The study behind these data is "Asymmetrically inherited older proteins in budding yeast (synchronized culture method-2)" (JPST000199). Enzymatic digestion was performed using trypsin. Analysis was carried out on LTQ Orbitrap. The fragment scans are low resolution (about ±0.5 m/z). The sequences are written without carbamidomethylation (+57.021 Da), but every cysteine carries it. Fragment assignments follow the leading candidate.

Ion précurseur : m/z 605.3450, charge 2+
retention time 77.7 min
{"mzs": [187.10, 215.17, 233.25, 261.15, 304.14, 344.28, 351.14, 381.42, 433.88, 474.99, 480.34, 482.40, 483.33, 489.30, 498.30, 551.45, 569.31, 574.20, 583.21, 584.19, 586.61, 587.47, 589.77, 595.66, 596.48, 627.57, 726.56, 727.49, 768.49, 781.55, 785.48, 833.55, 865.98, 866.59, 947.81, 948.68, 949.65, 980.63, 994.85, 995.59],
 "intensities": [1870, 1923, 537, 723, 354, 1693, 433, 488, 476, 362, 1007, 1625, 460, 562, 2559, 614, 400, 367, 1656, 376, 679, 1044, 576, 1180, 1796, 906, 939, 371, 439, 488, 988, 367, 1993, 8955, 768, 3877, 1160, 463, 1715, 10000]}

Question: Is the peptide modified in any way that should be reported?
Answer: Yes, record a heavy SILAC label on K11.

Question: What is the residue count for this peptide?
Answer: A total of 11 residues.

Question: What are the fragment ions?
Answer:
y3 +LDK[Label:13C(6)]: 381.42
y4 +V: 480.34
y5 +F: 627.57
y8 +PAA: 866.59
y8^2+: 433.88
y9 +E: 995.59
y9^2+: 498.30
b2 +TI: 215.17
b3 +E: 344.28
b6 +PAA: 583.21
y9-H2O^2+: 489.30
a2: 187.10
parent-H2O^2+: 596.48
b6 13C: 584.19

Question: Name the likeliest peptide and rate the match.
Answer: TIEPAAFVLDK[Label:13C(6)] (0.99)

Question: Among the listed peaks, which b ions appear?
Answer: b2, b3 and b6.

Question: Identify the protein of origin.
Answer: Translation initiation factor eIF2B subunit epsilon (GCD6, P32501), residues 179 to 189.

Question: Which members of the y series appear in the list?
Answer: y3, y4, y5, y8 and y9.